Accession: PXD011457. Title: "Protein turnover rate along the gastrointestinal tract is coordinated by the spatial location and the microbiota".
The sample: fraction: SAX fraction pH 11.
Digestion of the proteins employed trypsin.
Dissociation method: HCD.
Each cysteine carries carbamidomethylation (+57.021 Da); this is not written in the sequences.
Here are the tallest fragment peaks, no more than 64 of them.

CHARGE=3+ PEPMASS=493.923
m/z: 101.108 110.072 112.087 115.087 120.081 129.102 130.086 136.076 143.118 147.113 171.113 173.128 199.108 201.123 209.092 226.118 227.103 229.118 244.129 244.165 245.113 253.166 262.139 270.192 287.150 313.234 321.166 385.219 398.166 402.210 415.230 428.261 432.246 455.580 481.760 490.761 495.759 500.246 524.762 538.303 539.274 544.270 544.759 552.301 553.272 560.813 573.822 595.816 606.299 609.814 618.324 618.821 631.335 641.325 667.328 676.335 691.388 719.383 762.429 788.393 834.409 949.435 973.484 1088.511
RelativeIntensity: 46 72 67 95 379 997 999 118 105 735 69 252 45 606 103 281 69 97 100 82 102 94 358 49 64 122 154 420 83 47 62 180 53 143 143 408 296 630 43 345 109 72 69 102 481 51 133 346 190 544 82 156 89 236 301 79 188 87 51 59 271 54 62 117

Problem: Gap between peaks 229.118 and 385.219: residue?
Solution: The spacing comes out at 156.101. That corresponds to arginine (R), residue mass 156.101.

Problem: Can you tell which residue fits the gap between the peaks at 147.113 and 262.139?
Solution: The gap equals 115.026 and corresponds to aspartate (D), which has a residue mass of 115.027.

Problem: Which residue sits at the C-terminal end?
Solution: Lysine, i.e. K.

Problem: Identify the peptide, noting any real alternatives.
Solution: DIRDFRSSAGLDK [99%]

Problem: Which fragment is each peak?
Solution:
101.11  imm K
112.09  imm R-NH3
120.08  imm F
129.10  y1-H2O
130.09  y1-NH3
143.12  internal GL-CO
147.11  y1
171.11  internal GL
201.12  a2
229.12  b2
244.13  y2-H2O
245.11  y2-NH3
262.14  y2
270.19  internal IR
287.15  y6-NH3 2+
385.22  b3
402.21  b6 2+
432.25  y4
455.58  y12 3+
481.76  y9-H2O 2+
490.76  y9 2+
500.25  b4
524.76  b9 2+
539.27  y10-H2O 2+
544.27  b10-H2O 2+
544.76  b10-NH3 2+
553.27  b10 2+
609.81  b11 2+
667.33  b12 2+
1088.51  b10-NH3